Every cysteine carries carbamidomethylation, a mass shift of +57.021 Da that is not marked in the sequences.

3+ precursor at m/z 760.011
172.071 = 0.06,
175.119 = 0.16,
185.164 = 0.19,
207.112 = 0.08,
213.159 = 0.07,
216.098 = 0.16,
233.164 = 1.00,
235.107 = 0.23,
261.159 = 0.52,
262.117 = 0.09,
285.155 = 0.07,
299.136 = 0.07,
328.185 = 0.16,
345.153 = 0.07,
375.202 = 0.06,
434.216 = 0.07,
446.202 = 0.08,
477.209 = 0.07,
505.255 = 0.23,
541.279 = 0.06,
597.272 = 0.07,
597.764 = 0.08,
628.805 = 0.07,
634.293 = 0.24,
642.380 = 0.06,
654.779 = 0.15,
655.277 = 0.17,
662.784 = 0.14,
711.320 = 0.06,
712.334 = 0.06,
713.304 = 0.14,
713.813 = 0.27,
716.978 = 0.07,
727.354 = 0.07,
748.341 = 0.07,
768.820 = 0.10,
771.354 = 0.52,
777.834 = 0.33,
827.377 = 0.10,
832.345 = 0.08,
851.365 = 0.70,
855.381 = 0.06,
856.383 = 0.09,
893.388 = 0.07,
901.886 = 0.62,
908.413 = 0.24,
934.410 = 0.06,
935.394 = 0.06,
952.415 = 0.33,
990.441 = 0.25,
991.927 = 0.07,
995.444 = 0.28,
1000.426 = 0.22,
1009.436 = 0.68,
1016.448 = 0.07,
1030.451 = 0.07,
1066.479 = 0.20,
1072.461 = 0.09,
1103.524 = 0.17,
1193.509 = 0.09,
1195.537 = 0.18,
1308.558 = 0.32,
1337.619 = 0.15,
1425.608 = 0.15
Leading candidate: LFNTTFETEEASHHEACVR
Confidence: 0.99
Alternative assignments: none found
Modifications: only the fixed ones
Elemental formula: C97H144N28O34S
Bonds covered: 16 of 18
Protein's organism: Homo sapiens
Observed mass: 2277.011 Da
Fragment matches:
m/z 175.12: y1
m/z 216.10: NT internal
m/z 233.16: a2
m/z 261.16: b2
m/z 262.12: FN internal
m/z 375.20: b3
m/z 434.22: y3
m/z 446.20: y7-NH3++
m/z 505.26: y4
m/z 634.29: y5
m/z 662.78: y11++
m/z 713.30: y12++
m/z 768.82: y13-H2O++
m/z 771.35: y6
m/z 777.83: y13++
m/z 851.37: y14++
m/z 893.39: y15-NH3++
m/z 901.89: y15++
m/z 908.41: y7
m/z 952.42: y16++
m/z 995.44: y8
m/z 1000.43: y17-H2O++
m/z 1009.44: y17++
m/z 1066.48: y9
m/z 1195.54: y10
m/z 1425.61: y12

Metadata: Organism: Homo sapiens. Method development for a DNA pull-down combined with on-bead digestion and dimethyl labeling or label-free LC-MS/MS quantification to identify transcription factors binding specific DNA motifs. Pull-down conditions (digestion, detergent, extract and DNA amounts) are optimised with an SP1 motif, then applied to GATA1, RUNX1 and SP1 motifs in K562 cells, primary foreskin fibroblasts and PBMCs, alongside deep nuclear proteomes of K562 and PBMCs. Sample details: strain: K562; treatment: none (nuclear proteome); extract: nuclear extract, FASP digest; method: label-free, SAX fractionation; fraction: SAX pH 5. For these spectra the fragmentation method was HCD.